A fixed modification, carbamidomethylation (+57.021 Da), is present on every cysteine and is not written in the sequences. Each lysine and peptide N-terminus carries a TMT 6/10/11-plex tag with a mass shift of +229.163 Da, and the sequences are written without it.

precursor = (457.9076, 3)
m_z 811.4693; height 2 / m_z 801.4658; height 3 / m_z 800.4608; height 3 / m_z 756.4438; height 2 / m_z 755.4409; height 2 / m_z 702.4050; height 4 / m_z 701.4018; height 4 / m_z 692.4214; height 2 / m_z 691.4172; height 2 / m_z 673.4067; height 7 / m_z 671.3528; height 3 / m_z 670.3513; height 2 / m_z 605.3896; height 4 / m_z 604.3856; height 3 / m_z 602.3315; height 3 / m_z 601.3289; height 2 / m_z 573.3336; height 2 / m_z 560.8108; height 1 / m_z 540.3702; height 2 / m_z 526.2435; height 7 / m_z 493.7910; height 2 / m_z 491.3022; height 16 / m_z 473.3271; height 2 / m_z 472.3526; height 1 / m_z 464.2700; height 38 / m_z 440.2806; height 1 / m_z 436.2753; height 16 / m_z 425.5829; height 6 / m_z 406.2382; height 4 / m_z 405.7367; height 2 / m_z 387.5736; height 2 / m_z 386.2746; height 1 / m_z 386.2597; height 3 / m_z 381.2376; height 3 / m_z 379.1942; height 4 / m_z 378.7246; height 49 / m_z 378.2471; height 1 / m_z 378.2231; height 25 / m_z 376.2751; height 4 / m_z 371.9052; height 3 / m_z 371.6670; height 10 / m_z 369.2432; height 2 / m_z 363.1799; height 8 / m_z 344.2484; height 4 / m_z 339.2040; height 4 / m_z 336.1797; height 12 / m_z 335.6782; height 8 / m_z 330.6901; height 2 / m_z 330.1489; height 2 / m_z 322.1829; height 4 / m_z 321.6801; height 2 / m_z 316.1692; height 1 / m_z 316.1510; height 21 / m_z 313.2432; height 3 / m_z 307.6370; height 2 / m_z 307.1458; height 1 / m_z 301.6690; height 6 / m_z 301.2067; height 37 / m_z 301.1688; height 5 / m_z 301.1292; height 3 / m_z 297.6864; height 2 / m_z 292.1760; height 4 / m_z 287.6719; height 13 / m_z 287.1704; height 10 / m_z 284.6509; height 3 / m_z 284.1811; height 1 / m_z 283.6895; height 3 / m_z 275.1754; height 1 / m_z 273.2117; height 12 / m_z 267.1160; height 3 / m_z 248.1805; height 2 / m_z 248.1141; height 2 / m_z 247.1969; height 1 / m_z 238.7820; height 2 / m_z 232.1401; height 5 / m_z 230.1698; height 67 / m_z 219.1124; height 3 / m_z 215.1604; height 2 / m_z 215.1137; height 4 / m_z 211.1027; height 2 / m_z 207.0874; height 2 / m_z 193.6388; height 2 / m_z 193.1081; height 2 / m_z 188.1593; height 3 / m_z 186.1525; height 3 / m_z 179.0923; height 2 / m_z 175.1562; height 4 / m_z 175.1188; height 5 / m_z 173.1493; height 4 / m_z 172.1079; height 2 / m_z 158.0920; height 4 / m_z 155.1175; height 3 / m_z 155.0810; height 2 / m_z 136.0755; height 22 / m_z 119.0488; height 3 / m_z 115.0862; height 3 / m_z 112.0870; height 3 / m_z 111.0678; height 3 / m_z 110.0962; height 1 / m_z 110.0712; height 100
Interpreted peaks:
  491.3022 y2
  604.3856 y3
  301.2067 b1
  464.2700 b2
  601.3289 b3
  301.1688 b3^2
  673.4067 y4-98
  405.7367 y5-98^2
  670.3513 b4-98
  335.6782 b4-98^2
  273.2117 a1
  436.2753 a2
  573.3336 a3
  110.0712 imm. H
  136.0755 imm. Y
  230.1698 intact tag
Proposed sequence: AYHS(+79.97)LKD [probable]
Modified residues: phosphorylation on S4 | Elemental formula: C53[13C]8H97N12[15N]2O19P | Mass error: +0.6 ppm | Intensity explained: 49% | Bond coverage: 5 of 6 | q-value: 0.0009 | Protein: Plakophilin-2 (PKP2, Q99959) | Protein's organism: Homo sapiens | Precursor neutral mass: 1370.701 Da

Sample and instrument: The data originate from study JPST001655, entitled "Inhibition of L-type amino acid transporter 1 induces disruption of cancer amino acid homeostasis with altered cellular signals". The sample was prepared from Homo sapiens. Conditions of this sample: material: biliary tract cancer cells; strain: KKU-100; time: 15 min; extract: Fe(III)-IMAC phosphopeptide enrichment. Enzyme: trypsin. Data acquired on Q Exactive.